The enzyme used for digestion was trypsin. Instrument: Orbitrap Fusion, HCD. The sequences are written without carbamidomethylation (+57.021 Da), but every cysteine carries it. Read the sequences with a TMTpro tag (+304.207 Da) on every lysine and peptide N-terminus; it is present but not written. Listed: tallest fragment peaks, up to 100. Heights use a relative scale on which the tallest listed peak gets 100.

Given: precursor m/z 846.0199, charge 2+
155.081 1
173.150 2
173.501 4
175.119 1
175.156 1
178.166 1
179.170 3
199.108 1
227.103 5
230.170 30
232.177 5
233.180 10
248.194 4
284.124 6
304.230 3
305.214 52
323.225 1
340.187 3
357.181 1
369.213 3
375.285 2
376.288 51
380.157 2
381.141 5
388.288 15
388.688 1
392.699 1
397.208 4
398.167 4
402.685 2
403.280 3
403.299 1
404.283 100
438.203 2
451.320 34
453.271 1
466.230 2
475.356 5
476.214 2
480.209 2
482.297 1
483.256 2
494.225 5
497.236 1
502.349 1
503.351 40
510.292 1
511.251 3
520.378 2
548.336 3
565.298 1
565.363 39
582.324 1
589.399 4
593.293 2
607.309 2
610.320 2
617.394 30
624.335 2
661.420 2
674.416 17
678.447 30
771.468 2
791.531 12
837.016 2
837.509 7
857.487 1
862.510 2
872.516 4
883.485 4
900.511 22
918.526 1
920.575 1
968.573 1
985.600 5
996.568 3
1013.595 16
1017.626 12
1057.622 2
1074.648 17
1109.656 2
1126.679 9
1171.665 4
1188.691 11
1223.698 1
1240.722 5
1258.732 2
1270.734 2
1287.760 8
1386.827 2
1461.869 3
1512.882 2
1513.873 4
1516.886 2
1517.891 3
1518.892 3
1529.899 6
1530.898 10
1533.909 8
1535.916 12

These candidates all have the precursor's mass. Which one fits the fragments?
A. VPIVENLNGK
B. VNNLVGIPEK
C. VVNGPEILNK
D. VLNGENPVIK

Candidate C.

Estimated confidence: firm, 99%
What each peak is: internal GP 155.081 | internal PE-CO 199.108 | internal PE 227.103 | internal GPE 284.124 | intact tag 305.214 | internal PEI 340.187 | a1 376.288 | internal GPEI 397.208 | internal NGPE 398.167 | b1 404.283 | y1 451.320 | internal PEIL 453.271 | a2 475.356 | b2 503.351 | y2-NH3 548.336 | y2 565.363 | a3 589.399 | b3 617.394 | y3-NH3 661.420 | b4 674.416 | y3 678.447 | b5 771.468 | y4 791.531 | prec-H2O++ 837.016 | prec-NH3++ 837.509 | a6 872.516 | b6-NH3 883.485 | b6 900.511 | y5 920.575 | a7 985.600 | b7-NH3 996.568 | b7 1013.595 | y6 1017.626 | y7-NH3 1057.622 | y7 1074.648 | b8-NH3 1109.656 | b8 1126.679 | y8-NH3 1171.665 | y8 1188.691 | b9-NH3 1223.698 | b9 1240.722 | y9-NH3 1270.734 | y9 1287.760